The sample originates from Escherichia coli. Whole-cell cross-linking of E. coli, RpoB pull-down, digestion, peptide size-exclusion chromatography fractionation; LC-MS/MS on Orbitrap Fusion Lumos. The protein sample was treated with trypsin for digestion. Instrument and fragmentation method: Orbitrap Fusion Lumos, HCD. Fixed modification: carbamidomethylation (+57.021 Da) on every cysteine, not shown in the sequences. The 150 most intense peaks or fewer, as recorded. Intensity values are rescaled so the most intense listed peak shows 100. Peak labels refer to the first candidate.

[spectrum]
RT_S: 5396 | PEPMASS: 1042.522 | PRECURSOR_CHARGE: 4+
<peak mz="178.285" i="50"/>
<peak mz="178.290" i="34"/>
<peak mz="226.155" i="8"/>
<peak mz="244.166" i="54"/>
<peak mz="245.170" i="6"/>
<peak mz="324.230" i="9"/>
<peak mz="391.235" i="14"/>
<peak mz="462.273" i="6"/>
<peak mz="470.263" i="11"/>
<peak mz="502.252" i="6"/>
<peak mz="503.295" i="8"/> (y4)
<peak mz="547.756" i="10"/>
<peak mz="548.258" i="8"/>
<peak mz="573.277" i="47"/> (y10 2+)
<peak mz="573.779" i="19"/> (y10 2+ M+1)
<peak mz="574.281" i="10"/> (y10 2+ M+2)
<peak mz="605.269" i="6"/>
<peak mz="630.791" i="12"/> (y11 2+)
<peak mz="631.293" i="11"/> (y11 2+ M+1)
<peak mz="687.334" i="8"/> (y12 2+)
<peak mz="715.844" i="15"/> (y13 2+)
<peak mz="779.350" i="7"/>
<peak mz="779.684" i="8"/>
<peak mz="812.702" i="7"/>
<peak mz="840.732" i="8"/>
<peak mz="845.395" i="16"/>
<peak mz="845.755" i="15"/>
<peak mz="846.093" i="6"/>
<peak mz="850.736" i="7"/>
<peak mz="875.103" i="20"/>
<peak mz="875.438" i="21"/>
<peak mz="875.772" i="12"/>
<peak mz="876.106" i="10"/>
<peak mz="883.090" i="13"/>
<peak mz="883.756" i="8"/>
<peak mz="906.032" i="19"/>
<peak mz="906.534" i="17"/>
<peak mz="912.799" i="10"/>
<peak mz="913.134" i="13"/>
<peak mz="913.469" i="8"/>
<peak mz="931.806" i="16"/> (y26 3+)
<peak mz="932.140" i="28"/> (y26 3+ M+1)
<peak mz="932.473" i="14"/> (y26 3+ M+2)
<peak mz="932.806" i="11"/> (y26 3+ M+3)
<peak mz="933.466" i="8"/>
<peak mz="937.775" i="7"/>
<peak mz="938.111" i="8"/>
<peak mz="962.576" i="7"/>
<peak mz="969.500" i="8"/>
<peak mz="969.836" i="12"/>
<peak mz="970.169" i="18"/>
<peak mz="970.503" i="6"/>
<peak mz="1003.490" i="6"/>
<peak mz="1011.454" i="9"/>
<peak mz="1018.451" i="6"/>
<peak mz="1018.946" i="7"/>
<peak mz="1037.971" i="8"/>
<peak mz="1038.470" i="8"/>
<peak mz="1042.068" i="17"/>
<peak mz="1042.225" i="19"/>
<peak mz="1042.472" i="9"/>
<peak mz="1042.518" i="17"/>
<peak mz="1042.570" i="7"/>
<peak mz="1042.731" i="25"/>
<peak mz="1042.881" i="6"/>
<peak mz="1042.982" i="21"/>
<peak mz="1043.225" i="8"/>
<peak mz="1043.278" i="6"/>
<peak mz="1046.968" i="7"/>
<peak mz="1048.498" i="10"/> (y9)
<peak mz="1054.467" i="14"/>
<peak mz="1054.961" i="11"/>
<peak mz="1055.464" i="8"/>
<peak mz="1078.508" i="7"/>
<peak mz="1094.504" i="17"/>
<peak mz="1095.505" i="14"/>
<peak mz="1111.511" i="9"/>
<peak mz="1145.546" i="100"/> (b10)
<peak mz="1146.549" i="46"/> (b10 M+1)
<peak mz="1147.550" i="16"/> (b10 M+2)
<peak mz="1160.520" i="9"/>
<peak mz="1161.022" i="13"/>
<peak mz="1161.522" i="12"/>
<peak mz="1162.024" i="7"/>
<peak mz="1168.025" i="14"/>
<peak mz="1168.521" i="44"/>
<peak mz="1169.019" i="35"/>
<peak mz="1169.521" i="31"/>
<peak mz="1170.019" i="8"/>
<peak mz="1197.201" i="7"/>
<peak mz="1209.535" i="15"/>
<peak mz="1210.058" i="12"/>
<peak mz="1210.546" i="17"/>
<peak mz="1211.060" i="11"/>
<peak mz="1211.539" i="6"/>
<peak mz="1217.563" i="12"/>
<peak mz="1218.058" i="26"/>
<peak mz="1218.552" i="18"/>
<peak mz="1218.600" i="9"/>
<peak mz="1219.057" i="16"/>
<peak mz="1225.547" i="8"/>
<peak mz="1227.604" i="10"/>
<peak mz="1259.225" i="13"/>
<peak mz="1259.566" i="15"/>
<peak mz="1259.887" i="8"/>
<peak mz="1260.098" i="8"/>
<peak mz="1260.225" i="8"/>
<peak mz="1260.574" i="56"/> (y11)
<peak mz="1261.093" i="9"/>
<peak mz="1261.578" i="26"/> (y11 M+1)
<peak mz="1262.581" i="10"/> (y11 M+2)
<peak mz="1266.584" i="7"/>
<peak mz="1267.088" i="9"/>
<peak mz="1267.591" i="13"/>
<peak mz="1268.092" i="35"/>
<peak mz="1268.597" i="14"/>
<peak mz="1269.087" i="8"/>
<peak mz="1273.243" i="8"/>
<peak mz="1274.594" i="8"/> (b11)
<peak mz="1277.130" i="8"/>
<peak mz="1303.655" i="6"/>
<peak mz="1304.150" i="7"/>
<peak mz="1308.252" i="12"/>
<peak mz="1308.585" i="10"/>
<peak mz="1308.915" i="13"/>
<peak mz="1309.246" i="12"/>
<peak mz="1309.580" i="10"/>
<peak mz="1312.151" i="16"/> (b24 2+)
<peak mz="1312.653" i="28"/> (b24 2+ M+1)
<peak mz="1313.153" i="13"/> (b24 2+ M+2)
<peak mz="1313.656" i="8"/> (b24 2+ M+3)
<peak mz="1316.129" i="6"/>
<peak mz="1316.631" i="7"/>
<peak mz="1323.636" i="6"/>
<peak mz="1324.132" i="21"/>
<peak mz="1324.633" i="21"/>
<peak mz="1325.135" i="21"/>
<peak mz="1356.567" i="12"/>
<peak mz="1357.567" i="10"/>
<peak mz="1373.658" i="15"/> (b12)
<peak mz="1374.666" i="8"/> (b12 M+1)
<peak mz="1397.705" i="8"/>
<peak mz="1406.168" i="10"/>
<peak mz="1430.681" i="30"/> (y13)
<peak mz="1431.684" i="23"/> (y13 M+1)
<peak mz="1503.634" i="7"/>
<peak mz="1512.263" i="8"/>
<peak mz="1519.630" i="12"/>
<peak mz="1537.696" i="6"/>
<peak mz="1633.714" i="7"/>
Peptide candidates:
  ILNTWEVSSDEVLASQEVHDISVAIGIDPDSDDLSQLR with an M+1 precursor	good
Modifications: none
Chemical formula: C179H285N47O67
Calculated mass: 4165.0339 Da
From protein: DNA topoisomerase 4 subunit B (parE, P20083)
Location: 444-481
Organism: Escherichia coli
Measured neutral mass: 4166.059 Da (M+1 peak)